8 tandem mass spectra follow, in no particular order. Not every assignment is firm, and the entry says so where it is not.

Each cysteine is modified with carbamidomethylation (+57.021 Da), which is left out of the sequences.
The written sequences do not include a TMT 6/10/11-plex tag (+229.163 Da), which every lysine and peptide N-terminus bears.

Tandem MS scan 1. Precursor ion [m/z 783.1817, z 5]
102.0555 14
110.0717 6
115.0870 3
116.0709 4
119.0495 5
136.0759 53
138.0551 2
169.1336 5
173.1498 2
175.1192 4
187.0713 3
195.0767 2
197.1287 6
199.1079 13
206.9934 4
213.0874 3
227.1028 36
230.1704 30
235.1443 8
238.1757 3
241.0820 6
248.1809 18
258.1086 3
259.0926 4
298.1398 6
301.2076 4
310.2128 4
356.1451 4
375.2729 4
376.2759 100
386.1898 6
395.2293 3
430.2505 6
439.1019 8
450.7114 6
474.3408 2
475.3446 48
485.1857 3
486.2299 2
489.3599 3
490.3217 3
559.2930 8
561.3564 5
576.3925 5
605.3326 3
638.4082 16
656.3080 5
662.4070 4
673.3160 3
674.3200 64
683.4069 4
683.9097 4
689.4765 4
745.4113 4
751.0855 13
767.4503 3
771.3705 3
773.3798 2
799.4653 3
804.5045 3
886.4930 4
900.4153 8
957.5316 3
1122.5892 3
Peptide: not identified
Precursor neutral mass: 3910.872 Da

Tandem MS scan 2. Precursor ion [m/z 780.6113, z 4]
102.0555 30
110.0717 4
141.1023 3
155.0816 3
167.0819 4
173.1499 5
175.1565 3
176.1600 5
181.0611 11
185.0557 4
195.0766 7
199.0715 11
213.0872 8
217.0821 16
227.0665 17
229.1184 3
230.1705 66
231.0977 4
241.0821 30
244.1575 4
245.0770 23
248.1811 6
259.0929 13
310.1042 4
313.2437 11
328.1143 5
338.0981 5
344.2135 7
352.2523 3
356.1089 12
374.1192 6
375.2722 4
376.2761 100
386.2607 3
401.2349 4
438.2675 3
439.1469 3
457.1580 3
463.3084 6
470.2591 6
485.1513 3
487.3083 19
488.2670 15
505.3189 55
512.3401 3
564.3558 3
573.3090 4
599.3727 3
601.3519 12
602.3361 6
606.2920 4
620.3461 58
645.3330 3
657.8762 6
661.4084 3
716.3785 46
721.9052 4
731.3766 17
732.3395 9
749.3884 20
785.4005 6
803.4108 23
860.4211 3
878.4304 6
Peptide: NGSLDSPGKQDT[+79.9663]EEDEEEDEK at M+1 (confident, 99%)
Species: Homo sapiens
Precursor neutral mass: 3118.416 Da (M+1 peak)
Annotated peaks: immonium E = 102.0555 | int PG = 155.0816 | int ED-CO = 217.0821 | int ED-H2O = 227.0665 | int LD = 229.1184 | tag ion = 230.1705 | int EE-CO = 231.0977 | int EE-H2O = 241.0821 | y2-H2O++ = 244.1575 | int ED = 245.0770 | int EE = 259.0929 | b1+ = 344.2135 | int EED-H2O = 356.1089 | int EED = 374.1192 | y1+ = 376.2761 | b2+ = 401.2349 | b3-H2O+ = 470.2591 | y2-H2O+ = 487.3083 | b3+ = 488.2670 | y2+ = 505.3189 | int PGK = 512.3401 | int SPGK = 599.3727 | b4+ = 601.3519 | y3-H2O+ = 602.3361 | y3+ = 620.3461 | b9++ = 657.8762 | b5+ = 716.3785 | b10++ = 721.9052 | y4-H2O+ = 731.3766 | y4+ = 749.3884 | b6-H2O+ = 785.4005 | b6+ = 803.4108 | y5-H2O+ = 860.4211 | y5+ = 878.4304

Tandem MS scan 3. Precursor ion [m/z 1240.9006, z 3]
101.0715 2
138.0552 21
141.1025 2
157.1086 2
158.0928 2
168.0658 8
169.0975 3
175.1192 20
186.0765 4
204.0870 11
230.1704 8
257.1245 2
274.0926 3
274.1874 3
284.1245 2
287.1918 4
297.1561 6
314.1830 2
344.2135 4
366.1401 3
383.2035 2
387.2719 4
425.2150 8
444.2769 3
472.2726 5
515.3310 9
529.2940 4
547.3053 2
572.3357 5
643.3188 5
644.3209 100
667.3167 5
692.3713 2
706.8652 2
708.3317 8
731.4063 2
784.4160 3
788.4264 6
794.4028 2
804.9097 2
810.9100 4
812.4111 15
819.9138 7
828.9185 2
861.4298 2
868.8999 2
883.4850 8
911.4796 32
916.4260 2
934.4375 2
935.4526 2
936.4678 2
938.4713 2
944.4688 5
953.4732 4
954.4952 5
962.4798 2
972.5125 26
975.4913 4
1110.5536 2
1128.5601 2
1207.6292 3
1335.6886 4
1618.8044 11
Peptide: no reliable match
Precursor neutral mass: 3719.680 Da

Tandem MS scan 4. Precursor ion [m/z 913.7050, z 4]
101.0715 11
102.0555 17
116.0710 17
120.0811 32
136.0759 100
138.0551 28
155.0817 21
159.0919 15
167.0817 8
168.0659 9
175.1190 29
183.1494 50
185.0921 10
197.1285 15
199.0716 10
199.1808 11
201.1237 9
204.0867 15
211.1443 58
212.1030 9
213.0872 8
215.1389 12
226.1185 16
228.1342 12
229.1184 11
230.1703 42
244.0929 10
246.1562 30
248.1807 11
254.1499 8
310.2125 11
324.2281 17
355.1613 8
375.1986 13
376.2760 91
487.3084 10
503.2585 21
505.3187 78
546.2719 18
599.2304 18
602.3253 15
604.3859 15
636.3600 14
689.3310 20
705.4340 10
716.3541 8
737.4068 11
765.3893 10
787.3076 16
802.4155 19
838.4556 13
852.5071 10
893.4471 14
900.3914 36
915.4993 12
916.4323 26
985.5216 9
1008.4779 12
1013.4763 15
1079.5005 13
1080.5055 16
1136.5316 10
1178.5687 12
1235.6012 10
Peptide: none found
Precursor neutral mass: 3650.791 Da

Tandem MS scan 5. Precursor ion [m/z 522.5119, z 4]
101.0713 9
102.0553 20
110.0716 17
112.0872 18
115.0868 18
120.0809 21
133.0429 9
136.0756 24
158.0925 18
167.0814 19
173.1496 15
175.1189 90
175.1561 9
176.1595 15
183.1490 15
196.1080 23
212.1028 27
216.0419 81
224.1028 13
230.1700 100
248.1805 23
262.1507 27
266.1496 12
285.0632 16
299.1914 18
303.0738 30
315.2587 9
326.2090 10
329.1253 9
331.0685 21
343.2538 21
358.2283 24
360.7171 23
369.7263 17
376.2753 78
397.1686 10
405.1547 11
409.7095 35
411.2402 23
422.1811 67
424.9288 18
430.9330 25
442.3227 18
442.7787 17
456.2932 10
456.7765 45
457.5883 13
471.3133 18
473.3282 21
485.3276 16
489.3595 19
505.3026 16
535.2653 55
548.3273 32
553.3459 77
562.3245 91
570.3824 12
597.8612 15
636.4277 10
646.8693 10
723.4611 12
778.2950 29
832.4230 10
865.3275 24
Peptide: QLVRGEPNVSY[+79.9663]ICSR (leaning, 70%); QLVRGEPNVS[+79.9663]YICSR (doubtful, 25%)
Precursor neutral mass: 2086.018 Da
Annotated peaks under the best match: immonium Q = 101.0713 | immonium E = 102.0553 | immonium R-NH3 = 112.0872 | immonium C(cam) = 133.0429 | immonium Y = 136.0756 | y1-NH3+ = 158.0925 | y1+ = 175.1189 | immonium Y(ph) = 216.0419 | tag ion = 230.1700 | y2+ = 262.1507 | b1+ = 358.2283 | y3-NH3+ = 405.1547 | y3+ = 422.1811 | b6++ = 456.7765 | b2+ = 471.3133 | b7++ = 505.3026 | y4+ = 535.2653 | b8++ = 562.3245 | b3+ = 570.3824 | y5+ = 778.2950 | y6+ = 865.3275

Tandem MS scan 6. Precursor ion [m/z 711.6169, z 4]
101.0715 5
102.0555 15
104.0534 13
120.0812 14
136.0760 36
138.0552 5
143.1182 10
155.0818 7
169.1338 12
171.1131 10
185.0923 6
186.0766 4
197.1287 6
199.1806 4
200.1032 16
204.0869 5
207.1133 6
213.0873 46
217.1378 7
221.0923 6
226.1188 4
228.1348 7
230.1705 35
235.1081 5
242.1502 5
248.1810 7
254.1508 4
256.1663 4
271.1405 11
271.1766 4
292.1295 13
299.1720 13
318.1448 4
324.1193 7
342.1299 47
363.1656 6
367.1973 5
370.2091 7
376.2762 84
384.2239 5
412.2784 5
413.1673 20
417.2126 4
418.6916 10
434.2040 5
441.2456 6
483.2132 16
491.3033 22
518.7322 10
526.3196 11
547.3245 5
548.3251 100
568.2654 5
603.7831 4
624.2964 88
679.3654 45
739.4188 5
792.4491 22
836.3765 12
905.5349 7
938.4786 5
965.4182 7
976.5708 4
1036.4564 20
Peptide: S[+79.9663]INPDEAVAYGAAVQAAILMGDK at M+1 (confident, 99%)
Precursor neutral mass: 2842.438 Da (M+1 peak)
Annotated peaks: immonium Q = 101.0715 | immonium E = 102.0555 | immonium M = 104.0534 | immonium Y = 136.0760 | int AV-CO = 143.1182 | int AV = 171.1131 | int PD-CO = 185.0923 | int QA = 200.1032 | int AY-CO = 207.1133 | int PD = 213.0873 | int YG = 221.0923 | int IN = 228.1348 | tag ion = 230.1705 | int AY = 235.1081 | int AVA = 242.1502 | int AAI = 256.1663 | int QAA = 271.1405 | int AYG = 292.1295 | int AVQ = 299.1720 | int PDE-H2O = 324.1193 | int PDE = 342.1299 | int AYGA = 363.1656 | int AAVQ = 370.2091 | y1+ = 376.2762 | int QAAI = 384.2239 | b2-H3PO4+ = 412.2784 | int PDEA = 413.1673 | y2+ = 491.3033 | b3-H3PO4+ = 526.3196 | y3+ = 548.3251 | b3+ = 624.2964 | y4+ = 679.3654 | y5+ = 792.4491 | b5+ = 836.3765 | y6+ = 905.5349 | b7-H3PO4+ = 938.4786 | b6+ = 965.4182 | y7+ = 976.5708 | b7+ = 1036.4564

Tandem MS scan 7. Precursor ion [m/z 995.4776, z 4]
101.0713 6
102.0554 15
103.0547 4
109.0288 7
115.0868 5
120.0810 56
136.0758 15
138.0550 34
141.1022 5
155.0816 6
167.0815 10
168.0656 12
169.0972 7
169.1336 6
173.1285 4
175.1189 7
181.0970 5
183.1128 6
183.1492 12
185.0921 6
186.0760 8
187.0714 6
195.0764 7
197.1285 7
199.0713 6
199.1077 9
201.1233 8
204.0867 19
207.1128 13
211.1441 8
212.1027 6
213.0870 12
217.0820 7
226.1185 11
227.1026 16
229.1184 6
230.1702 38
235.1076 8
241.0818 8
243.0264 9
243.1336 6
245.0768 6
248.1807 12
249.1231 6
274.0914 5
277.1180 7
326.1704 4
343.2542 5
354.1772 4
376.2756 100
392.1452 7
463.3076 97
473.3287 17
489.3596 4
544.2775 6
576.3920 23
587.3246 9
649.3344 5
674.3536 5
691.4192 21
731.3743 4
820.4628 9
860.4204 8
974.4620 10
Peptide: unassigned
Precursor neutral mass: 3977.881 Da

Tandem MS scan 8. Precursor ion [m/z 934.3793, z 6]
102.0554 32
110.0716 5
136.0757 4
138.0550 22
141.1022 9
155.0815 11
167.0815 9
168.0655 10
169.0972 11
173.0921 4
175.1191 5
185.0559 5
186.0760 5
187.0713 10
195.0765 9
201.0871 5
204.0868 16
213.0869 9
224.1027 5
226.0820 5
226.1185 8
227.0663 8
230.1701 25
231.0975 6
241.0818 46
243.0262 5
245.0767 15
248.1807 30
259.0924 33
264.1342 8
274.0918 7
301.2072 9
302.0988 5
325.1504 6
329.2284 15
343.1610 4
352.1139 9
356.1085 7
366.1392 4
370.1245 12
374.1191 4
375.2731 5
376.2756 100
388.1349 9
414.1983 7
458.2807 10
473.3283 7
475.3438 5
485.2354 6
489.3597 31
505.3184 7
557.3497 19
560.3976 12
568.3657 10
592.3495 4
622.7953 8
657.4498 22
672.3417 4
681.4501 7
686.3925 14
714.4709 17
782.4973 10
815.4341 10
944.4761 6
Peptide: no reliable match
Precursor neutral mass: 5600.232 Da

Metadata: The analysed material came from Homo sapiens. Data acquired on Q Exactive.